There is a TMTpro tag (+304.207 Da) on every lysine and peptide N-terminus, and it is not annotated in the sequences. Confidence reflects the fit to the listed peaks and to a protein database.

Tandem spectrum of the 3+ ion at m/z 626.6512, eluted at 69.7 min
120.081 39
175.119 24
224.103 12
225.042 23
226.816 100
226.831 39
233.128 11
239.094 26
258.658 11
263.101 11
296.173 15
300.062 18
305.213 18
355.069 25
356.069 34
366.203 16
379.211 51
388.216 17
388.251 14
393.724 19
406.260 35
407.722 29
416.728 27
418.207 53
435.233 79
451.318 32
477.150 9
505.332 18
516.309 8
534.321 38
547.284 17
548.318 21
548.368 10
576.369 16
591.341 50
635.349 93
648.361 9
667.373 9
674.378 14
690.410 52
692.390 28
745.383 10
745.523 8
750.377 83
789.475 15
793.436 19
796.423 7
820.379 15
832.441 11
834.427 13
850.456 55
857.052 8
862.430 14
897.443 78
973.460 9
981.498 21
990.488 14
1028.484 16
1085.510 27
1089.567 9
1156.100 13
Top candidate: TQGTTGMFDSLPYR
Match probability: 99%
Formula: C76[13C]7H129N19[15N]2O26S
Share of listed intensity explained: 51%
Bond coverage: 12 of 13
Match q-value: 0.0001
Neutral mass: 1876.932 Da
Order taken from the database: P12-Y13
Peaks accounted for:
120.081 → imm. F
175.119 → y1
263.101 → int FD
305.213 → whole tag
406.260 → b1
418.207 → y3-NH3
435.233 → y3
516.309 → b2-H2O
534.321 → b2
548.318 → y4
591.341 → b3
635.349 → y5
674.378 → b4-H2O
692.390 → b4
750.377 → y6
793.436 → b5
832.441 → b6-H2O
850.456 → b6
897.443 → y7
981.498 → b7
1028.484 → y8
1085.510 → y9

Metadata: Peptides were generated by digestion with trypsin. The mass spectrometer used for acquisition was Orbitrap Fusion Lumos.